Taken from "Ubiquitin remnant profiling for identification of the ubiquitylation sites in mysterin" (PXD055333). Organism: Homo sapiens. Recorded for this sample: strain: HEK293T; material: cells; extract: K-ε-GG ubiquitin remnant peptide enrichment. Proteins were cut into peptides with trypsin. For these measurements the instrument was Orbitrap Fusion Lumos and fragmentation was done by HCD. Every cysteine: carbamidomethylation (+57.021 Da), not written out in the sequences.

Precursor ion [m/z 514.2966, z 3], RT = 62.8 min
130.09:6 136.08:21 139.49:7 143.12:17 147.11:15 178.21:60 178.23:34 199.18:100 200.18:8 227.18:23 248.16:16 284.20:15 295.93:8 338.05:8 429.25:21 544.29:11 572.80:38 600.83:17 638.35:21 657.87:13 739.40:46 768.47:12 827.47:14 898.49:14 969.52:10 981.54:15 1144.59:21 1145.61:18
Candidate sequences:
#1 LIGIYK[GG]TYNITK (99%)
Modified residues: a diglycine remnant of ubiquitin on K6; Molecular formula: C72H117N17O20; Calculated mass: 1539.8661 Da; Intensity explained: 57%; Bonds covered: 8 of 11; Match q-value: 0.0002; Protein match: Structural maintenance of chromosomes protein 4 (SMC4, Q9NTJ3); Residues: 1262-1273; Species: Homo sapiens; Precursor neutral mass: 1539.868 Da; Order not fixed by the main ion series: Y8-I10
Identified fragments:
y1	147.11
y2	248.16
y5	638.35
y6	739.40
y7	981.54
y8	1144.59
y8^2+	572.80
b2	227.18
b3	284.20
y1-NH3	130.09
a2	199.18
immonium Y	136.08
a2 isotope	200.18